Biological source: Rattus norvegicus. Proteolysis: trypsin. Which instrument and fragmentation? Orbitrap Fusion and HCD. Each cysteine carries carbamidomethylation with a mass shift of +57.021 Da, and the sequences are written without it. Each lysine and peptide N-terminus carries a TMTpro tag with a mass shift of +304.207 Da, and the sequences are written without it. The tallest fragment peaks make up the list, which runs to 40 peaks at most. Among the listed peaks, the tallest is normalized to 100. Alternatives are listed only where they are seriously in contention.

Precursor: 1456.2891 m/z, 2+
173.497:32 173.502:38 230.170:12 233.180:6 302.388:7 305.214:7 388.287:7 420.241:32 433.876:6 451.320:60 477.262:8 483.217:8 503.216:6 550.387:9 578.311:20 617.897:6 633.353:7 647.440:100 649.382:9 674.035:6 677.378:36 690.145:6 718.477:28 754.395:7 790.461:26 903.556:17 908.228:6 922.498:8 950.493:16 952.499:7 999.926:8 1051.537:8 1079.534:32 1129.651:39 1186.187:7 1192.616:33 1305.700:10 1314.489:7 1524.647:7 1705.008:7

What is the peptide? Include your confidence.
DGTVLCELINSLYPEGQAPVK - 0.99

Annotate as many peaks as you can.
  451.32 y1
  550.39 y2
  647.44 y3
  718.48 y4
  903.56 y6
  1129.65 y8
  420.24 b1
  477.26 b2
  578.31 b3
  677.38 b4
  790.46 b5
  950.49 b6
  1079.53 b7
  1192.62 b8
  1305.70 b9
  649.38 a4
  922.50 a6
  1051.54 a7
  483.22 int(PEGQA)
  305.21 cleaved tag

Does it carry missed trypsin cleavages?
No missed cleavages.